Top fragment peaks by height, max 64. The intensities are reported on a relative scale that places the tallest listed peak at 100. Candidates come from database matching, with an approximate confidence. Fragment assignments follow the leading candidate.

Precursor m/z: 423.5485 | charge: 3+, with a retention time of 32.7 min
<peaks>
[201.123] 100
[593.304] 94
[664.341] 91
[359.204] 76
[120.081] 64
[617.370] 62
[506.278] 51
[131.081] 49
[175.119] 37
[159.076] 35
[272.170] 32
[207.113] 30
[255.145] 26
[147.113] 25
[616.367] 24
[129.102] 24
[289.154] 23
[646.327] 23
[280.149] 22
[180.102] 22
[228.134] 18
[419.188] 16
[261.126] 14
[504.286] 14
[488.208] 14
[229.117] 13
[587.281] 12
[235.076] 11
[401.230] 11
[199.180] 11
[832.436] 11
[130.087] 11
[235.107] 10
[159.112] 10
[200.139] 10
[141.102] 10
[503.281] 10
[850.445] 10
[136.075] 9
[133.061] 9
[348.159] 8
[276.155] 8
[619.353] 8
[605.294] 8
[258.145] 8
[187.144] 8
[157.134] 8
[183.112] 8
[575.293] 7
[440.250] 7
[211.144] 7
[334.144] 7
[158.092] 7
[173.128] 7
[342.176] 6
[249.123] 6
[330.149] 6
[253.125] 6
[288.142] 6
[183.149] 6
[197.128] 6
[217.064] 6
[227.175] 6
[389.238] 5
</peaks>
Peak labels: 120.081 (imm F); 131.081 (a2); 158.092 (y1-17); 159.076 (b2); 175.119 (y1); 207.113 (internal SF-28); 217.064 (internal M(ox)S-18); 235.076 (internal M(ox)S); 235.107 (internal SF); 255.145 (y2-17); 258.145 (internal SVA); 261.126 (internal IM(ox)); 272.170 (y2); 330.149 (internal IM(ox)S-18); 334.144 (internal M(ox)SV); 342.176 (y3-17); 348.159 (internal IM(ox)S); 359.204 (y3); 506.278 (y4); 575.293 (y5-18); 587.281 (b6-18); 593.304 (y5); 605.294 (b6); 646.327 (y6-18); 664.341 (y6); 832.436 (y8-18); 850.445 (y8)
Proposed peptides:
  SAIM(ox)SVASFSPR (70%)
  SALM(ox)SVASFSPR (30%)
Precursor neutral mass: 1267.624 Da

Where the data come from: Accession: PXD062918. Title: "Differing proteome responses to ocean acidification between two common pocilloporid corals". The sample material stems from Stylophora pistillata. Recorded for this sample: material: whole body tissue; treatment: seawater pCO2 ~940 ppm; time: 62 days; medium: seawater at 28 C; method: Q Exactive HF, label-free. The peptides come from proteins digested with trypsin. Precursor fragmentation: HCD.